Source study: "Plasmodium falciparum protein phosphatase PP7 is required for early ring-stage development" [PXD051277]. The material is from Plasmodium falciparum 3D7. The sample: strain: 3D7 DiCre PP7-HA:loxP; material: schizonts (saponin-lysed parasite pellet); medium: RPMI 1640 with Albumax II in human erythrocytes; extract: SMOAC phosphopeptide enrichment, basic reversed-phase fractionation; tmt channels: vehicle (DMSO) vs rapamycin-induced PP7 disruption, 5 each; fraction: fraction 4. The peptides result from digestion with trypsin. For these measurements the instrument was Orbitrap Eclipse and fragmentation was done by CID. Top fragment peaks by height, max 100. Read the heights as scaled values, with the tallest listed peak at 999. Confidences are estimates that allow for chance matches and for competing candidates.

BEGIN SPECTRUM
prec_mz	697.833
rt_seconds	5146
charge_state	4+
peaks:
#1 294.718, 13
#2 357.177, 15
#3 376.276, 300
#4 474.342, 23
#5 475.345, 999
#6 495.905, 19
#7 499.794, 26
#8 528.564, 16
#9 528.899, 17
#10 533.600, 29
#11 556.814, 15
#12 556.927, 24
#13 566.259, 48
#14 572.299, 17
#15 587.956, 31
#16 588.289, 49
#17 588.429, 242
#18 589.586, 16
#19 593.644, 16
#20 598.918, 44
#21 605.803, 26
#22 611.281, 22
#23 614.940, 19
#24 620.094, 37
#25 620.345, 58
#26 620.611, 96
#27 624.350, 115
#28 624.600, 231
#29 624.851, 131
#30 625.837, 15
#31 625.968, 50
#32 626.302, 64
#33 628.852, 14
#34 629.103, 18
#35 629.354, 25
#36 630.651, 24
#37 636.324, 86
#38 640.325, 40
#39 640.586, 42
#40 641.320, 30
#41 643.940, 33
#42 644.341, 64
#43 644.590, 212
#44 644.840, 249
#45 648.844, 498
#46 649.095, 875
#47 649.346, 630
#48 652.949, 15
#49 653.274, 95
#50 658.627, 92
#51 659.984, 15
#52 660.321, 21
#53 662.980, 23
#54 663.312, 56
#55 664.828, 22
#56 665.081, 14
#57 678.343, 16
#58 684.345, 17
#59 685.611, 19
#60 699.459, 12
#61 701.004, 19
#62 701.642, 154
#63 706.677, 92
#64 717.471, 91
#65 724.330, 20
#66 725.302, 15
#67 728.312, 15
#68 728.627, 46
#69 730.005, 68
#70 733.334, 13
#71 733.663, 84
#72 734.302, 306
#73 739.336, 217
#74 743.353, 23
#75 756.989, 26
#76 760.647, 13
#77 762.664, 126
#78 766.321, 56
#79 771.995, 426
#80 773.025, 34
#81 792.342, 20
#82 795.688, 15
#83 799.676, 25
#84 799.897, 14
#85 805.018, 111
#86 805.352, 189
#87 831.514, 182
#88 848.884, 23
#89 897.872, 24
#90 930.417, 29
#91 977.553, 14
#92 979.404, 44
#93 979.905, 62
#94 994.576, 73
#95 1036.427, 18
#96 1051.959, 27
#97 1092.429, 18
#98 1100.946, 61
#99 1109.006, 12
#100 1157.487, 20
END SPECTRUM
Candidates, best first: {"[TMT6plex]-NNNS[Phospho]K[TMT6plex]NS[Phospho]S[Phospho]HLYNEIVK[TMT6plex]": "firm, 98%"}
Modifications: a TMT 6/10/11-plex tag on the N-terminus, phosphorylation on S4, a TMT 6/10/11-plex tag on K5, phosphorylation on S7, phosphorylation on S8 and a TMT 6/10/11-plex tag on K16; Chemical formula: C102[13C]12H188N28[15N]3O43P3; Theoretical neutral mass: 2787.3004 Da; Share of listed intensity explained: 40%; Cleavages seen: 8 of 15; From protein: Uncharacterized protein (PF3D7_0308300, O77324)
Peak identities: 376.276 -> y1 | 475.345 -> y2 | 588.429 -> y3 | 294.718 -> y3^2 | 717.471 -> y4 | 831.514 -> y5 | 994.576 -> y6 | 1109.006 -> y13^2 | 572.299 -> b3 | 605.803 -> b6^2 | 897.872 -> b10^2 | 598.918 -> b10^3 | 979.404 -> b11^2 | 653.274 -> b11^3 | 1036.427 -> b12^2 | 1100.946 -> b13^2 | 734.302 -> b13^3 | 1157.487 -> b14^2 | 771.995 -> b14^3 | 805.018 -> b15^3 | 699.459 -> y4-H2O | 977.553 -> y6-NH3 | 641.320 -> b4-H3PO4 | 499.794 -> b5-H3PO4^2 | 556.814 -> b6-H3PO4^2 | 792.342 -> b9-H3PO4^2 | 848.884 -> b10-H3PO4^2 | 930.417 -> b11-H3PO4^2 | 1051.959 -> b13-H3PO4^2 | 1092.429 -> b13-NH3^2 | 357.177 -> internal NEI | 805.352 -> b15^3 isotope | 979.905 -> b11^2 isotope